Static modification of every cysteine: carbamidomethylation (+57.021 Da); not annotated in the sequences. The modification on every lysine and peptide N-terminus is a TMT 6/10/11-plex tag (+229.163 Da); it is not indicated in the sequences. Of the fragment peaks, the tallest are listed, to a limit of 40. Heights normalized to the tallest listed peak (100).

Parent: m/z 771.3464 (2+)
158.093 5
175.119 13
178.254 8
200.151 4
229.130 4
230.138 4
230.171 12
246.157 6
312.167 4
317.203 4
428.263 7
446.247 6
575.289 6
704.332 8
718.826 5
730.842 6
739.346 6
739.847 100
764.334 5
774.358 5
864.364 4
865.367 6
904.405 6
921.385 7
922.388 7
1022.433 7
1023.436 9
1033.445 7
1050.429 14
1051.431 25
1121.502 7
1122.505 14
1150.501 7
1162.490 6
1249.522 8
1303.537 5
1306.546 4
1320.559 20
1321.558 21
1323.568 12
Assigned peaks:
  175.119 y1
  246.157 y2
  317.203 b1
  446.247 b2
  575.289 b3
  704.332 b4
  864.364 b5
  921.385 b6
  1050.429 b7
  158.093 y1-NH3
  229.130 y2-NH3
  428.263 y4-CH4SO
  774.358 y7-CH4SO
  1022.433 a7
  739.346 precursor-CH4SO++
  230.171 cleaved tag
  922.388 b6 13C
  1023.436 a7 13C
Peptide call: SEEECGEVM[Oxidation]AR, firm
Elemental formula: C57[13C]4H101N16[15N]O25S2 | Theoretical neutral mass: 1540.6700 Da | Mass error: +5.3 ppm | Intensity explained: 31% | Bond coverage: 9 of 10 | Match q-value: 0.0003 | Protein: siroheme decarboxylase (Dhaf_3349, B8G2L7) | Protein's organism: Desulfitobacterium hafniense | Order taken from the database: V8-M9

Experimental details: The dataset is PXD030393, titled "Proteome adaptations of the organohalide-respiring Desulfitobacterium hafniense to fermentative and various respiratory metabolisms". In terms of species, the sample is from Desulfitobacterium hafniense DCB-2. Experimental condition: strain: DCB-2; material: cells; extract: OFF-Gel peptide fraction; fraction: 01. Enzymatic digestion was performed using trypsin. How were the spectra acquired? On Orbitrap Fusion Lumos, using HCD.